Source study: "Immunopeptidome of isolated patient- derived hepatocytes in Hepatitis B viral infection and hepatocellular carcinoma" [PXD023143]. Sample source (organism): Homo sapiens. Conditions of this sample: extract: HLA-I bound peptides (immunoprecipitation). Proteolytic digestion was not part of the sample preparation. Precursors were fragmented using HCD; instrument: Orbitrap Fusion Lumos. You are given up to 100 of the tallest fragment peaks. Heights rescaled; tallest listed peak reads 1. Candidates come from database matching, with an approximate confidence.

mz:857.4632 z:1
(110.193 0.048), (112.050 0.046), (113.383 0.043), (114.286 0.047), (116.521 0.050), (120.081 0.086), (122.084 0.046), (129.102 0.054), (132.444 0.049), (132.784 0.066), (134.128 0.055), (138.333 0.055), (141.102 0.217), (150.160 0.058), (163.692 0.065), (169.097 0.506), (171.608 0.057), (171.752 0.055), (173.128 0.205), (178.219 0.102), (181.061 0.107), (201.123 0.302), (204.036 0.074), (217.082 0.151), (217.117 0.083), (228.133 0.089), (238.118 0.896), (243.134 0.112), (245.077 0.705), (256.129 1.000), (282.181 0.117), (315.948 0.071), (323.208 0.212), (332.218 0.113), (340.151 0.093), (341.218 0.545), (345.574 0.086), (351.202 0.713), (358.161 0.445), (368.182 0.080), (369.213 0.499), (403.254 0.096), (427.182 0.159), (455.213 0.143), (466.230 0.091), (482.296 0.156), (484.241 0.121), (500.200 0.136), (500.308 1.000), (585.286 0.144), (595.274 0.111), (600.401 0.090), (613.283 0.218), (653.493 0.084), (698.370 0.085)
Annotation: 332.218 (y3), 403.254 (y4), 500.308 (y5), 245.077 (b2), 358.161 (b3), 455.213 (b4), 613.283 (b6), 482.296 (y5-18), 595.274 (b6-18), 217.082 (a2), 585.286 (a6), 238.118 (internal PAS-18), 256.129 (internal PAS), 282.181 (internal LPA), 369.213 (internal LPAS)
Peptide candidates:
* DELPASIL (99%)
PTMs: none | Molecular formula: C38H64N8O14 | Calculated mass: 856.4542 Da | Precursor error: +2.0 ppm | Intensity explained: 52% | From protein: Flavin-containing monooxygenase 3 (FMO3, P31513) | Residues: 286-293